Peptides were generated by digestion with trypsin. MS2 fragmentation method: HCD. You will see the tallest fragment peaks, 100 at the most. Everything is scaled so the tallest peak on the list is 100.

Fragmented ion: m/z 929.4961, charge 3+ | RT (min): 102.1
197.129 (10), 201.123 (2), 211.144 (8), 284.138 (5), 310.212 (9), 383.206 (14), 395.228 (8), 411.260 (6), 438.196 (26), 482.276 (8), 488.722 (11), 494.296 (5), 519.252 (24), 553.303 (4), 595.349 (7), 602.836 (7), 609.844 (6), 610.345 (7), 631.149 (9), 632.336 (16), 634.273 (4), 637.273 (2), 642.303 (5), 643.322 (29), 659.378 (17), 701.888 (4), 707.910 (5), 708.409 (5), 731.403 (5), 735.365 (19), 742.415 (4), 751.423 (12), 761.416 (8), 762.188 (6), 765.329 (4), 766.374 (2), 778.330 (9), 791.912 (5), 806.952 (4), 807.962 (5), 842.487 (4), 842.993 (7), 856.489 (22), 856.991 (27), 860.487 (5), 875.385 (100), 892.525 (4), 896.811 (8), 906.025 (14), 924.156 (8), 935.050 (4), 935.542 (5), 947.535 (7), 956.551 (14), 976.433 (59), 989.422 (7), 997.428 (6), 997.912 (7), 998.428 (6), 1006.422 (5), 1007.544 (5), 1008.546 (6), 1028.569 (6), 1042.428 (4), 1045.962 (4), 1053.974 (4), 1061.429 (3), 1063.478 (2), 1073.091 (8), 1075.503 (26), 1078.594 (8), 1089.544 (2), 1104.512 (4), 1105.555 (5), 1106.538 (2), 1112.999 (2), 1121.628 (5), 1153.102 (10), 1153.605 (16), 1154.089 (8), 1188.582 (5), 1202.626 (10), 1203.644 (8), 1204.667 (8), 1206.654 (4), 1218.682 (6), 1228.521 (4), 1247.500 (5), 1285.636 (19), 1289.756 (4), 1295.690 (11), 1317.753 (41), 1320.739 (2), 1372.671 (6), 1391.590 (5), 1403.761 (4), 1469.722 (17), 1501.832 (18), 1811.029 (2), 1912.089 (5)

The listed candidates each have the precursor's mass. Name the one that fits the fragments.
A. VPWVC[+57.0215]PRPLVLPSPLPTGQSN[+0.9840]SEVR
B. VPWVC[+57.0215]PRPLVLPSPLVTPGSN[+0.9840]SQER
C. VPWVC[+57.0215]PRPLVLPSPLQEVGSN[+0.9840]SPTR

Choice B (VPWVC[+57.0215]PRPLVLPSPLVTPGSN[+0.9840]SQER). Matched b and y fragment ions: 25 for A, 36 for B and 25 for C.

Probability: 98%
Peaks accounted for:
* 519.252 = y(4)
* 634.273 = y(5) +N[+0.9840]
* 778.330 = y(7) +GS
* 875.385 = y(8) +P
* 438.196 = y(8)^2+
* 976.433 = y(9) +T
* 488.722 = y(9)^2+
* 1075.503 = y(10) +V
* 1188.582 = y(11) +L
* 1285.636 = y(12) +P
* 643.322 = y(12)^2+
* 1372.671 = y(13) +S
* 1469.722 = y(14) +P
* 735.365 = y(14)^2+
* 791.912 = y(15)^2+ +L
* 1073.091 = y(20)^2+
* 1153.102 = y(21)^2+ +C[+57.0215]
* 1202.626 = y(22)^2+ +V
* 1295.690 = y(23)^2+ +W
* 197.129 = b(2) +VP
* 383.206 = b(3) +W
* 482.276 = b(4) +V
* 642.303 = b(5) +C[+57.0215]
* 553.303 = b(9)^2+
* 1204.667 = b(10) +V
* 602.836 = b(10)^2+
* 1317.753 = b(11) +L
* 659.378 = b(11)^2+
* 707.910 = b(12)^2+ +P
* 1501.832 = b(13) +S
* 751.423 = b(13)^2+
* 856.489 = b(15)^2+ +PL
* 1811.029 = b(16) +V
* 906.025 = b(16)^2+
* 1912.089 = b(17) +T
* 956.551 = b(17)^2+
* 742.415 = b(13)-H2O^2+
* 947.535 = b(17)-H2O^2+
* 1289.756 = a(11)
* 201.123 = VT internal
* 211.144 = PL internal
* 284.138 = PW internal
* 310.212 = PLV internal
* 395.228 = LPSP internal
* 411.260 = PLVT internal
* 494.296 = PSPLV internal
* 595.349 = PSPLVT internal
* 708.409 = b(12)^2+ M+1
* 856.991 = b(15)^2+ M+1
* 1153.605 = y(21)^2+ M+1